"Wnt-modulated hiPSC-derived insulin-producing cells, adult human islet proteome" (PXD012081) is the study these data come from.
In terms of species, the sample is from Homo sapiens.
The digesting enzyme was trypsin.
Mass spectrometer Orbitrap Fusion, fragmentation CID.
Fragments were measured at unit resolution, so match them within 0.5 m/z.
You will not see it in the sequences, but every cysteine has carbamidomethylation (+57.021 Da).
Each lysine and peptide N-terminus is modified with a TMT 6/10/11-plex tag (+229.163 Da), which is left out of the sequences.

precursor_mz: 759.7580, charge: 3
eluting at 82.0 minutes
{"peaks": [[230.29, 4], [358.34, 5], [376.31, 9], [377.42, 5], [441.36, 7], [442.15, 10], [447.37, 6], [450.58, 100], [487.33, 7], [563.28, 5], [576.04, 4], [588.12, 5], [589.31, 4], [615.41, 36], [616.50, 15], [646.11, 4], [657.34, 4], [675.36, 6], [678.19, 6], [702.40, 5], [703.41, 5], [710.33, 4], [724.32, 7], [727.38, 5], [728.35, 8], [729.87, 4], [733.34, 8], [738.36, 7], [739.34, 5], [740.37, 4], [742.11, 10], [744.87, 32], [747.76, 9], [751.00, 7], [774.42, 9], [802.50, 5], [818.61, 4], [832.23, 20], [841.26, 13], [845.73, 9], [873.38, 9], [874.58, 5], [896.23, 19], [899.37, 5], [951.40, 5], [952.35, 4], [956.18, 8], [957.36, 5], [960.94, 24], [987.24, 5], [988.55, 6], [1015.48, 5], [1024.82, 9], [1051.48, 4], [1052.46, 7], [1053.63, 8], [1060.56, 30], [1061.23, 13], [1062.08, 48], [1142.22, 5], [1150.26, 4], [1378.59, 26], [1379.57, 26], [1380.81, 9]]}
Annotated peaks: {"376.31": "y1", "447.37": "y2", "615.41": "y4", "450.58": "y6^2", "646.11": "y9^2", "845.73": "y13^2", "896.23": "y14^2", "960.94": "y15^2", "487.33": "b2", "675.36": "b4", "774.42": "b5", "873.38": "b6", "576.04": "b8^2", "1378.59": "b10", "832.23": "b12^2", "657.34": "b4-18", "744.87": "b11-18^2", "616.50": "y4 M+1", "1379.57": "b10 M+1"}
Best hit: QETSVVNYIDQRPAAK (confidence 0.99)
Mods: only the fixed ones | Elemental formula: C94[13C]8H167N25[15N]2O31 | Mass error: -0.4 ppm | Intensity explained: 51% | Cleavages seen: 12 of 15 | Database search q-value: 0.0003 | From protein: Proton-activated chloride channel (PACC1, Q9H813) | Organism: Homo sapiens | Neutral mass: 2276.252 Da